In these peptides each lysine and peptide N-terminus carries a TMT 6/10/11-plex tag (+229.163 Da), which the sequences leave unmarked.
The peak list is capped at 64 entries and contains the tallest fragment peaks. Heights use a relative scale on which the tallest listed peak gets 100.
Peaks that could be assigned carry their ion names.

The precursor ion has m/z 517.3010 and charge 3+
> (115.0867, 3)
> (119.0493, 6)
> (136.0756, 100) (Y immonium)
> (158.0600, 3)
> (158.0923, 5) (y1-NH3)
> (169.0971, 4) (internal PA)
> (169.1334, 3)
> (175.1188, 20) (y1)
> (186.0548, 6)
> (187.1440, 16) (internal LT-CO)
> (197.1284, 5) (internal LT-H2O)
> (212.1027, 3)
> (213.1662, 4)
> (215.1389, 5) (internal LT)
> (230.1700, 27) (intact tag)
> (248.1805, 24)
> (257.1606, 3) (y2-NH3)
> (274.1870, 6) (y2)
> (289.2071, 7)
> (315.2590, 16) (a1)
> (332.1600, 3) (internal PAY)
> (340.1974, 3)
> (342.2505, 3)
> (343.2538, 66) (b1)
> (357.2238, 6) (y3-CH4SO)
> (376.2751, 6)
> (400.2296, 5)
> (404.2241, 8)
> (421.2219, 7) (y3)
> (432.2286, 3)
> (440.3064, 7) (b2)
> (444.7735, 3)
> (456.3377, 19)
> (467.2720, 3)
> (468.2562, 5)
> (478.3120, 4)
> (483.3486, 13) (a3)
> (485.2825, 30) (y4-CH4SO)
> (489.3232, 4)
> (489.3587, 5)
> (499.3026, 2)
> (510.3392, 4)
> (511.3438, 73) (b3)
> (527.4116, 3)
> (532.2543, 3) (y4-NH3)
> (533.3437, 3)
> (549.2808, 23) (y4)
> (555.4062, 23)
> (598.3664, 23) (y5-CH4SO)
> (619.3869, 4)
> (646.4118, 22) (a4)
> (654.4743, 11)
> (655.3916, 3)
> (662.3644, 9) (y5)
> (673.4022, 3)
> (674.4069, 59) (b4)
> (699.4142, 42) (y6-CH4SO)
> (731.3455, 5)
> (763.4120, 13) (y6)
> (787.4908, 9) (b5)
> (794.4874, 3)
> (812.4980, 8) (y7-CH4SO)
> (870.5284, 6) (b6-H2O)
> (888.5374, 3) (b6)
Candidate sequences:
1. LPAYLTIQM(ox)VR, probability 99%
Calculated monoisotopic mass: 1548.8901 Da
Error: -5.7 ppm
Backbone bonds with an ion: 10 of 10
Protein match: Ubiquitin carboxyl-terminal hydrolase (USP14, A0A5F5PED6)
Protein positions: 342-352
Measured neutral mass: 1548.881 Da

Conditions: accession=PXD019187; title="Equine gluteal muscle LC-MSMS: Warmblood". The sample was sourced from Equus caballus. Digestion: trypsin. Acquired on Q Exactive HF.